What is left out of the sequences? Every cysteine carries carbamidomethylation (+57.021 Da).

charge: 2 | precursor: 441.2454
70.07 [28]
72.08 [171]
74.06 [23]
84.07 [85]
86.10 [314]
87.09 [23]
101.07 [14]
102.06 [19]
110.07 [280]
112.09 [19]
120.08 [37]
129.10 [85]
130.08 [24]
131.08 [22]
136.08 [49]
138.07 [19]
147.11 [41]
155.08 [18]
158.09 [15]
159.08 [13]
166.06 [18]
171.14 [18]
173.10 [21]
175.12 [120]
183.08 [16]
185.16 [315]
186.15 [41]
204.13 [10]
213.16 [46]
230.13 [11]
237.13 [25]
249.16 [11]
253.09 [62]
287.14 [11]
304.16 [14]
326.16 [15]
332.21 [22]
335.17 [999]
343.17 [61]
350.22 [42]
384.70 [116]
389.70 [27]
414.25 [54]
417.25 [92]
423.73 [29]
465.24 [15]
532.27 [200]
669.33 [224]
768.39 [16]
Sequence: LVHDIER
Match confidence: 50%
Runners-up: IVHDIER (50%)
Leucine and isoleucine cannot be told apart here.
Annotated peaks (top candidate): 72.08 = immonium V, 86.10 = immonium L/I, 102.06 = immonium E, 110.07 = immonium H, 112.09 = immonium R-NH3, 158.09 = y1-NH3, 175.12 = y1, 185.16 = a2, 213.16 = b2, 237.13 = internal VH, 253.09 = internal HD, 287.14 = y2-NH3, 304.16 = y2, 326.16 = y5-H2O 2+, 332.21 = b3-H2O, 335.17 = y5 2+, 350.22 = b3, 384.70 = y6 2+, 417.25 = y3, 465.24 = b4, 532.27 = y4, 669.33 = y5, 768.39 = y6

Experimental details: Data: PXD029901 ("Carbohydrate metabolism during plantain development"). The sample was sourced from Musa AAB Group. Digestion: trypsin. Instrument = Q Exactive.